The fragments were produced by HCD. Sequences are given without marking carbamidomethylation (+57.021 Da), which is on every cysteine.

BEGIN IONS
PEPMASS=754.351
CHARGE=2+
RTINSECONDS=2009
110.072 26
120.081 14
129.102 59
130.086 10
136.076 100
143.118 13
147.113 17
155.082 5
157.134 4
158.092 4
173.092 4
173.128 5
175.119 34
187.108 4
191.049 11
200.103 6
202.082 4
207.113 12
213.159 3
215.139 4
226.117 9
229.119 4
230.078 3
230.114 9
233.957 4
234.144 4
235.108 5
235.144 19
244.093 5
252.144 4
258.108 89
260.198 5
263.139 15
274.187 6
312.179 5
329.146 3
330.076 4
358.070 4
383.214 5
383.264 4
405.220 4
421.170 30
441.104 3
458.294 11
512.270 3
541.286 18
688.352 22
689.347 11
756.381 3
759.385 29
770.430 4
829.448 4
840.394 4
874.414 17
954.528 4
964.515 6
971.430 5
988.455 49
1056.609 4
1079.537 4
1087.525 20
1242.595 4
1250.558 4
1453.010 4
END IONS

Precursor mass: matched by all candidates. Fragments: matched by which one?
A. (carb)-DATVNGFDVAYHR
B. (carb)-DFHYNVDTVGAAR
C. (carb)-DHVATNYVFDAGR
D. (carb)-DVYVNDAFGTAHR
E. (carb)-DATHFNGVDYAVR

D

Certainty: very high
Labelled peaks:
  110.072 imm. H
  120.081 imm. F
  136.076 imm. Y
  155.082 internal-TA-H2O
  158.092 y1-NH3
  173.092 internal-TA
  175.119 y1
  202.082 internal-ND-CO
  230.078 internal-ND
  230.114 a2
  235.144 internal-VY-CO
  258.108 b2
  263.139 internal-VY
  312.179 y2
  329.146 internal-VND
  383.214 y3
  421.170 b3
  541.286 y5
  688.352 y6
  759.385 y7
  874.414 y8
  971.430 y9-NH3
  988.455 y9
  1087.525 y10